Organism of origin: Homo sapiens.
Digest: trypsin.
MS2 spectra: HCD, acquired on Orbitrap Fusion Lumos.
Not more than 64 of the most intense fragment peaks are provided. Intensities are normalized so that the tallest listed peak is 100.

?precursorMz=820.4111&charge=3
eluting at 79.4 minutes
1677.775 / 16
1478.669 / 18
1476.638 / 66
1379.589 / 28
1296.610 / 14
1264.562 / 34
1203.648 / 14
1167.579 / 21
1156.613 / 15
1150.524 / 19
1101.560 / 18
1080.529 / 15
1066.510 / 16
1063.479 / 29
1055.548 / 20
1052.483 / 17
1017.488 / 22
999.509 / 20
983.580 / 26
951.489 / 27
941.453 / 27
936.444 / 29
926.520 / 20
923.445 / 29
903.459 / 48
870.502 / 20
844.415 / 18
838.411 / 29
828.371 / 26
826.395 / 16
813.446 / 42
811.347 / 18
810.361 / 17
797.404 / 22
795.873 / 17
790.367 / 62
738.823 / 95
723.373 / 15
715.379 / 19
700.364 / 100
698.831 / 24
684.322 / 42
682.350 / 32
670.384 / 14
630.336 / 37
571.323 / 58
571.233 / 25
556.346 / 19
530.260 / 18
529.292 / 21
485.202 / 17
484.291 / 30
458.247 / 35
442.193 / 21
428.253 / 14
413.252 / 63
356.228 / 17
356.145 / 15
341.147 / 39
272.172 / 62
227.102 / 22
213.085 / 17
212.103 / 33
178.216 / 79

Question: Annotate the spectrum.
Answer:
- 272.172: y2 +PR
- 458.247: y3 +W
- 529.292: y4 +A
- 630.336: y5 +T
- 790.367: y6 +C[Carbamidomethyl]
- 903.459: y7 +L
- 1063.479: y8 +C[Carbamidomethyl]
- 1150.524: y9 +S
- 1264.562: y11 +GG
- 1379.589: y12 +D
- 1476.638: y13 +P
- 738.823: y13(2+)
- 1101.560: y19(2+)
- 428.253: b5
- 670.384: b6 +K[GG]
- 870.502: b8 +IS
- 983.580: b9 +L
- 413.252: internal AVK[GG]
- 556.346: internal K[GG]ISL

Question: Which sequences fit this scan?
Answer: LGSAVK[GG]ISLPDGGSC[Carbamidomethyl]LC[Carbamidomethyl]TAWPR
Match confidence: 0.99
Lower-ranked matches: -

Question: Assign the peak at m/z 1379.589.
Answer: Peak m/z 1379.589 -> y12: the last 12 residues (DGGSCLCTAWPR), charge 1+.

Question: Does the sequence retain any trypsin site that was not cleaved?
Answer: Zero missed sites.

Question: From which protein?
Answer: ATPase family gene 2 protein homolog B (AFG2B, Q9BVQ7), residues 43 to 64.

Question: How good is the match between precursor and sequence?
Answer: Expected m/z 820.4105; deviation +0.7 ppm.